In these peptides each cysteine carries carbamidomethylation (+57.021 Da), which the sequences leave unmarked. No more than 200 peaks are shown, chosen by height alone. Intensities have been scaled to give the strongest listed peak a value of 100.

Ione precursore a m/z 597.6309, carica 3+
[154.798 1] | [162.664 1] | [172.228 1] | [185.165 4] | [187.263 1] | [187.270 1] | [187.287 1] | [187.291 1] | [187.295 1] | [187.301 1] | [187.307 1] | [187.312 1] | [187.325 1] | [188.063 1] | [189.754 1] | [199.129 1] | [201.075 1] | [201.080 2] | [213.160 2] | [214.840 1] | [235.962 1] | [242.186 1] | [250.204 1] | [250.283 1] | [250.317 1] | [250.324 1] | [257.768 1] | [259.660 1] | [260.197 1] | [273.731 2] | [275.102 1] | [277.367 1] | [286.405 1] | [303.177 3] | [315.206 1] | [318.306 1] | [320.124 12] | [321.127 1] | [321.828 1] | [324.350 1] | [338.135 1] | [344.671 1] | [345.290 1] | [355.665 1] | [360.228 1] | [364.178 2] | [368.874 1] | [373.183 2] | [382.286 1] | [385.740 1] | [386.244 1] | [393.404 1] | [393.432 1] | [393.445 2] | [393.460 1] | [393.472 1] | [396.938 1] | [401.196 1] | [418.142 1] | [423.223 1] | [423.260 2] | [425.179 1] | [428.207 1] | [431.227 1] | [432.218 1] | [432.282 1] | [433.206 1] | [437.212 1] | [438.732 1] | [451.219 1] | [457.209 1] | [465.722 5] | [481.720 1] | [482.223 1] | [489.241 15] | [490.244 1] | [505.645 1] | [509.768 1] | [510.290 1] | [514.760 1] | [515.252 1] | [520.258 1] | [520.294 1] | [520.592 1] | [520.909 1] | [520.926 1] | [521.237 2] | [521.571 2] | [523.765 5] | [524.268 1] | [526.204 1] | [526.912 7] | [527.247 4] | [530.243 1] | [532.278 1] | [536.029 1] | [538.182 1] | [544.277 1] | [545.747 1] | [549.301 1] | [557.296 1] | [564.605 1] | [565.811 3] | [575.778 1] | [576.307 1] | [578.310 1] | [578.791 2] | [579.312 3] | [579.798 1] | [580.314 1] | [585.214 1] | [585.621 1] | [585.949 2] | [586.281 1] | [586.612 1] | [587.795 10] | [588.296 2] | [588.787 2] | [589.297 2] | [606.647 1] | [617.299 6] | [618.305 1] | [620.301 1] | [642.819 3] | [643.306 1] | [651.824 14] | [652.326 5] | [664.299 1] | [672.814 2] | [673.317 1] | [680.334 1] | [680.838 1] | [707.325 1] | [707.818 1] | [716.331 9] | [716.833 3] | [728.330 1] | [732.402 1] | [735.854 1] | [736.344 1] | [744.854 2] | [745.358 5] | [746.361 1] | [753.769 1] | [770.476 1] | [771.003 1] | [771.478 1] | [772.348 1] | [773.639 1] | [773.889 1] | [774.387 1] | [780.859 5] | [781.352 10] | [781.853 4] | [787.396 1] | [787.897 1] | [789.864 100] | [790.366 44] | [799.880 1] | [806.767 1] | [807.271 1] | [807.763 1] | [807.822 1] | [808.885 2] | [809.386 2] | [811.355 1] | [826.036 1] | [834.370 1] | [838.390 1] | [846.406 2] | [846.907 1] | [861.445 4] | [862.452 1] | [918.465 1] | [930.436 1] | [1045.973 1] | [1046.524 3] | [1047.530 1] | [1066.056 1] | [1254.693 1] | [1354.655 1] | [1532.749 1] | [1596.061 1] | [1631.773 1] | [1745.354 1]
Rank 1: VLFSREEGQQQGEQR (very high, 99%)
Modifications: none
Calculated monoisotopic mass: 1789.8707 Da
Precursor error: +0.1 ppm
Cleavages seen: 13 of 14
Observed mass: 1789.871 Da
Labelled peaks: 789.864 -> y13++, 790.366 -> y13++ 13C, 489.241 -> y4+, 651.824 -> b11++, 781.352 -> y13-NH3++, 587.795 -> b10++, 716.331 -> y12++, 526.912 -> y13+++, 617.299 -> y5+, 780.859 -> y13-H2O++, 745.358 -> y6+, 652.326 -> b11++ 13C, 465.722 -> y8++, 523.765 -> b9++, 527.247 -> y13+++ 13C, 185.165 -> a2+, 781.853 -> y13-NH3++ 13C, 861.445 -> b7+, 716.833 -> y12++ 13C, 303.177 -> y2+, 642.819 -> b11-H2O++, 1046.524 -> b9+, 588.296 -> b10++ 13C, 846.406 -> y14++, 213.160 -> b2+, 373.183 -> y6++, 744.854 -> b13++, 578.791 -> b10-H2O++, 672.814 -> y11++, 364.178 -> y6-H2O++, 521.237 -> y9-H2O++, 808.885 -> b14++, 809.386 -> b14++ 13C, 846.907 -> y14++ 13C, 680.334 -> b12++, 451.219 -> b8-NH3++, 707.818 -> y12-NH3++, 490.244 -> y4+ 13C, 457.209 -> y8-NH3++, 918.465 -> b8+, 514.760 -> b9-H2O++, 432.218 -> y3+, 515.252 -> b9-NH3++, 643.306 -> b11-NH3++, 564.605 -> y14+++, 437.212 -> y7++, 707.325 -> y12-H2O++, 1047.530 -> b9+ 13C, 618.305 -> y5+ 13C, 736.344 -> b13-NH3++, 680.838 -> b12++ 13C, 360.228 -> b3+, 530.243 -> y9++, 524.268 -> b9++ 13C, 732.402 -> b6+, 930.436 -> y8+, 799.880 -> b14-H2O++, 664.299 -> y11-NH3++, 728.330 -> y6-NH3+, 428.207 -> y7-H2O++, 431.227 -> b7++, 673.317 -> y11++ 13C, 862.452 -> b7+ 13C, 735.854 -> b13-H2O++, 746.361 -> y6+ 13C

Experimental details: Proteins were proteolysed with trypsin. Run on LTQ Orbitrap, fragmented with CID.